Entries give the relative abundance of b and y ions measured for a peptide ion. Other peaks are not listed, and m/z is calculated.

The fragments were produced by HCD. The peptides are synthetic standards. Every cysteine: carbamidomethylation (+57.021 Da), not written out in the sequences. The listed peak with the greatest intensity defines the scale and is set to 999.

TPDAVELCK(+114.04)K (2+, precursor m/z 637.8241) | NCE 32
    147.113[80] [y1]
    199.108[190] [b2]
    314.135[330] [b3]
    385.172[400] [b4]
    389.251[240] [y2]
    445.742[30] [y6²⁺]
    481.260[20] [y7²⁺]
    484.240[180] [b5]
    538.774[30] [y8²⁺]
    549.281[400] [y3]
    587.300[709] [y9²⁺]
    613.283[90] [b6]
    662.365[420] [y4]
    726.367[50] [b7]
    791.408[999] [y5]
    886.398[20] [b8]
    890.476[579] [y6]
    961.514[440] [y7]
    1076.541[589] [y8]
    1128.535[20] [b9]
    1173.593[70] [y9]

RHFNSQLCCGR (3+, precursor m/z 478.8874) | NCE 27
    147.587[10] [b2²⁺]
    175.119[20] [y1]
    221.121[40] [b3²⁺]
    232.140[60] [y2]
    276.604[120] [y4²⁺]
    278.143[340] [b4²⁺]
    294.167[170] [b2]
    321.659[240] [b5²⁺]
    333.147[90] [y5²⁺]
    385.688[400] [b6²⁺]
    392.171[280] [y3]
    397.176[10] [y6²⁺]
    440.692[20] [y7²⁺]
    441.236[120] [b3]
    442.230[100] [b7²⁺]
    522.246[10] [b8²⁺]
    552.202[999] [y4]
    555.279[180] [b4]
    642.311[150] [b5]
    665.286[709] [y5]
    770.369[270] [b6]
    793.344[80] [y6]
    880.376[90] [y7]
    883.453[60] [b7]
    994.419[20] [y8]

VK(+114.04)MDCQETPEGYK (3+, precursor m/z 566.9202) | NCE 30
    147.113[140] [y1]
    294.644[40] [b4²⁺]
    297.150[280] [y5²⁺]
    310.176[50] [y2]
    342.214[170] [b2]
    347.674[70] [y6²⁺]
    367.198[270] [y3]
    374.659[110] [b5²⁺]
    438.689[70] [b6²⁺]
    473.254[90] [b3]
    496.240[90] [y4]
    503.210[80] [b7²⁺]
    553.734[30] [b8²⁺]
    588.281[260] [b4]
    593.293[999] [y5]
    694.341[649] [y6]
    748.312[180] [b5]
    823.383[460] [y7]
    876.370[170] [b6]
    951.442[80] [y8]
    1005.413[70] [b7]

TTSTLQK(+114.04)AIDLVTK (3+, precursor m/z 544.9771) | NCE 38
    147.113[320] [y1]
    203.103[470] [b2]
    248.160[999] [y2]
    290.135[70] [b3]
    347.229[300] [y3]
    460.313[360] [y4]
    501.303[50] [y8²⁺]
    504.266[40] [b5]
    565.332[70] [y9²⁺]
    575.340[589] [y5]
    621.874[50] [y10²⁺]
    688.424[559] [y6]
    759.461[869] [y7]
    1001.599[410] [y8]
    1129.658[90] [y9]
    1242.742[60] [y10]

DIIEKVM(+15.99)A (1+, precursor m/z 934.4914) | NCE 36
    229.118[999] [b2]
    237.090[190] [y2]
    336.159[70] [y3]
    342.202[460] [b3]
    464.254[180] [y4]
    471.245[190] [b4]
    593.296[40] [y5]
    599.340[20] [b5]
    698.408[320] [b6]
    845.444[30] [b7]

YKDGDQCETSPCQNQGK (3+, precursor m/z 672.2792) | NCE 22
    204.134[86] [y2]
    292.166[86] [b2]
    416.193[999] [y7²⁺]
    446.236[57] [y4]
    459.709[228] [y8²⁺]
    498.690[114] [b8²⁺]
    510.232[86] [y9²⁺]
    549.214[200] [b9²⁺]
    574.294[57] [y5]
    579.241[86] [b5]
    592.730[314] [b10²⁺]
    654.769[57] [y11²⁺]
    707.299[57] [b6]
    734.325[86] [y6]
    831.378[913] [y7]
    862.336[57] [y15²⁺]
    867.330[29] [b7]
    906.352[57] [b15²⁺]
    918.410[228] [y8]
    996.373[57] [b8]
    1019.457[114] [y9]
    1097.420[86] [b9]
    1184.452[257] [b10]

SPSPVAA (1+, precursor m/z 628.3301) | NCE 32
    161.092[50] [y2]
    185.092[470] [b2]
    272.124[210] [b3]
    357.213[999] [y4]
    369.177[220] [b4]
    468.245[340] [b5]
    539.282[320] [b6]
    541.298[110] [y6]

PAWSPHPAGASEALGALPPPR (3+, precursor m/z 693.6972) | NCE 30
    169.097[90] [b2]
    233.642[130] [y4²⁺]
    272.172[30] [y2]
    290.184[10] [y5²⁺]
    355.176[40] [b3]
    369.224[80] [y3]
    442.208[30] [b4]
    466.277[999] [y4]
    486.738[10] [b10²⁺]
    530.254[30] [b11²⁺]
    579.361[150] [y5]
    594.775[140] [b12²⁺]
    630.294[300] [b13²⁺]
    650.398[110] [y6]
    676.320[80] [b6]
    686.836[60] [b14²⁺]
    702.386[30] [y15²⁺]
    707.420[500] [y7]
    715.347[150] [b15²⁺]
    750.865[70] [b16²⁺]
    819.442[30] [y17²⁺]
    820.504[100] [y8]
    891.541[50] [y9]
    955.997[40] [y19²⁺]
    972.469[40] [b10]
    991.516[30] [y20²⁺]
    1107.616[30] [y11]
    1188.543[40] [b12]
    1235.674[10] [y13]
    1259.580[120] [b13]
    1403.764[40] [y15]
    1429.686[10] [b15]
    1500.723[30] [b16]